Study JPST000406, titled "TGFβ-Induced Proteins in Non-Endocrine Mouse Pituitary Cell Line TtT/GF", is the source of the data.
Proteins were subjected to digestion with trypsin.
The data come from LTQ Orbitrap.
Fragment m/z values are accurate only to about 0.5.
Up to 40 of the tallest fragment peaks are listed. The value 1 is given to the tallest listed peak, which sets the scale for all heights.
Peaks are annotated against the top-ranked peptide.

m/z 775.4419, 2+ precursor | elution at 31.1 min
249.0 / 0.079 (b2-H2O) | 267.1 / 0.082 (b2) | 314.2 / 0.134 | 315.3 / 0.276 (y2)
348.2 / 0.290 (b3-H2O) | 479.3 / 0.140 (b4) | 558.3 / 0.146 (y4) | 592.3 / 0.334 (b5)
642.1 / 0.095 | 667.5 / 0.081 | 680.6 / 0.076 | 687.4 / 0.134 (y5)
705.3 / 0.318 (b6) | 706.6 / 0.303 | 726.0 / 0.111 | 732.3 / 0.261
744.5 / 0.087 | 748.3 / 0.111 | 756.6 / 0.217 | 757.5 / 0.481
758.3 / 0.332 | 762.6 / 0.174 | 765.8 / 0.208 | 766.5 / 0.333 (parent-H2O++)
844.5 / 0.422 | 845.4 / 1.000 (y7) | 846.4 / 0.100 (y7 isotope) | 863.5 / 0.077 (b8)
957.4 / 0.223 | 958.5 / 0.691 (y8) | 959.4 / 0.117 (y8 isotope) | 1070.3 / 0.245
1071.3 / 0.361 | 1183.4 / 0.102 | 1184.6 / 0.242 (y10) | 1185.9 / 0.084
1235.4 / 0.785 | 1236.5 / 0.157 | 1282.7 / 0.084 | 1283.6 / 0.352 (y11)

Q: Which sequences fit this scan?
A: HEVLLISAEQDK(+6)R(+6)
Estimated confidence: firm

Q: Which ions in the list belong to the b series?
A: b2, b4, b5, b6 and b8.